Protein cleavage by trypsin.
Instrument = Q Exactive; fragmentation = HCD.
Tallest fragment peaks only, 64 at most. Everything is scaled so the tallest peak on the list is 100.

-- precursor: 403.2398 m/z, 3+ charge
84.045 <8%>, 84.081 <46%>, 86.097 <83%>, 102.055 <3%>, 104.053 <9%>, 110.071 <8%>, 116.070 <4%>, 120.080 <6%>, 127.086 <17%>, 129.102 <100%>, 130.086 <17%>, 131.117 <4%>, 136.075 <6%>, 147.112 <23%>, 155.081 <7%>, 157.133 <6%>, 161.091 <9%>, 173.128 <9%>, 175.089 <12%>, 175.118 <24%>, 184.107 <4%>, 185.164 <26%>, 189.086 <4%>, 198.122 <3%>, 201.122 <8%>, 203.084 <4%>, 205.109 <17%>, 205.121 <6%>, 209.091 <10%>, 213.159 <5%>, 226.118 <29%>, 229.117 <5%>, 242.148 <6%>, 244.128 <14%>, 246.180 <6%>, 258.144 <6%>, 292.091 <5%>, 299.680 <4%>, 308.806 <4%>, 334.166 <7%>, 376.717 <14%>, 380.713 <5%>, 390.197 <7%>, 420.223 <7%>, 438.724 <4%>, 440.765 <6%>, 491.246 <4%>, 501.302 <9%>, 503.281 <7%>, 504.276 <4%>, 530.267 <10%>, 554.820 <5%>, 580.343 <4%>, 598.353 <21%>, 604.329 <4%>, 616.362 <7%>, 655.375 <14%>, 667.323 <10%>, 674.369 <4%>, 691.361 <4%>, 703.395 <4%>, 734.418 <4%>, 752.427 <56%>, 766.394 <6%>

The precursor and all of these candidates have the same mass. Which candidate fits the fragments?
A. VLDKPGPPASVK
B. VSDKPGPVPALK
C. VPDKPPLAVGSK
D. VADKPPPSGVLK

Best fit: A

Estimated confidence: high, 99%
Annotated peaks:
  84.081 imm(K-NH3)
  86.097 imm(L/I)
  129.102 y1-H2O+
  130.086 y1-NH3+
  147.112 y1+
  185.164 a2+
  213.159 b2+
  242.148 y5-H2O++
  246.180 y2+
  258.144 internal ASV
  299.680 y6++
  376.717 y8++
  420.223 internal PGPPA
  440.765 y9++
  501.302 y5+
  554.820 y11++
  580.343 y6-H2O+
  598.353 y6+
  655.375 y7+
  734.418 y8-H2O+
  752.427 y8+